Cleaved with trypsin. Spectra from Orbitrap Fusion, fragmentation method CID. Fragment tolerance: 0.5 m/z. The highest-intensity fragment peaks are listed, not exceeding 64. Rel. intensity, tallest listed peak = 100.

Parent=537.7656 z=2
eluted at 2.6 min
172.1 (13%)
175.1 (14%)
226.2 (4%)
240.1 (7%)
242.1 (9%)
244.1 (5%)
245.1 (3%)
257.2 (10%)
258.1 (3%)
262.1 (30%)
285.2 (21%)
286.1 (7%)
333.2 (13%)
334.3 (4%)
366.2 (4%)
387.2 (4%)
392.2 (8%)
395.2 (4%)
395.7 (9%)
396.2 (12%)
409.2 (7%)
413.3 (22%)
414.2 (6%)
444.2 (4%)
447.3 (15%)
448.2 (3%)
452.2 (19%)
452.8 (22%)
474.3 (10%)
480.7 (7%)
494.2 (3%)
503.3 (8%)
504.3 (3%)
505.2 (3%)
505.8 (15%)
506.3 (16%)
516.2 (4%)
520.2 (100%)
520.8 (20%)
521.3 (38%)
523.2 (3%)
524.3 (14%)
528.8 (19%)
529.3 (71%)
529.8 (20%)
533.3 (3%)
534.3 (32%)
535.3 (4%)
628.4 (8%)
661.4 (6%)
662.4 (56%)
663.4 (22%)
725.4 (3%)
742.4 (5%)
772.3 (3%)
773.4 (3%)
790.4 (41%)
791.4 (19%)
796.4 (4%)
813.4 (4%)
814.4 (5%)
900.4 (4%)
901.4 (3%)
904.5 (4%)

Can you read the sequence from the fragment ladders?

The uncharged mass of the precursor at m/z 537.7656 (2+) is 1073.517 Da.

From the C-terminus, the y series, with water plus one proton (19.018) as its origin:
y1 175.1: +156.1 = R
y2 262.1: +87.0 = S
y3 333.2: +71.1 = A
y4 447.3: +114.1 = N
y5 534.3: +87.0 = S
y6 662.4: +128.1 = K/Q
y7 790.4: +128.0 = K/Q
From the final y ion to the whole peptide (MH+): 284.1 = a mass that would fit F + H, or H + M(+15.99), or K/Q + R

With a proton (1.007) as the starting point, the b ladder from the N-terminus reads:
b2 172.1: +171.1 = a mass that would fit G + N
b3 285.2: +113.1 = L/I
b4 413.3: +128.1 = K/Q
b6 628.4: +215.1 = a mass that would fit K/Q + S, or N + T
b7 742.4: +114.0 = N
b8 813.4: +71.0 = A
b9 900.4: +87.0 = S
Final b -> MH+ less water: 156.1 = R

Combined: (171.1 Da)L(K/Q)(K/Q)SNASR. These steps give only the mass of each gap. I and L are not distinguished.

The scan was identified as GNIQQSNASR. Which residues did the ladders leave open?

The gap of 171.1 is GN, calculated 171.064.
The peptide's calculated mass is 1073.521 Da.

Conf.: 0.99
Peak annotations: 175.1 y1+; 262.1 y2+; 333.2 y3+; 447.3 y4+; 534.3 y5+; 662.4 y6+; 790.4 y7+; 395.7 y7++; 452.2 y8++; 172.1 b2+; 285.2 b3+; 413.3 b4+; 628.4 b6+; 742.4 b7+; 813.4 b8+; 900.4 b9+; 244.1 y2-H2O+; 516.2 y5-H2O+; 772.3 y7-H2O+; 773.4 y7-NH3+; 395.2 b4-H2O+; 396.2 b4-NH3+; 523.2 b5-H2O+; 524.3 b5-NH3+; 725.4 b7-NH3+; 796.4 b8-NH3+; 257.2 a3+; 528.8 precursor-H2O++; 414.2 b4+ iso1; 448.2 y4+ iso1; 535.3 y5+ iso1; 663.4 y6+ iso1; 791.4 y7+ iso1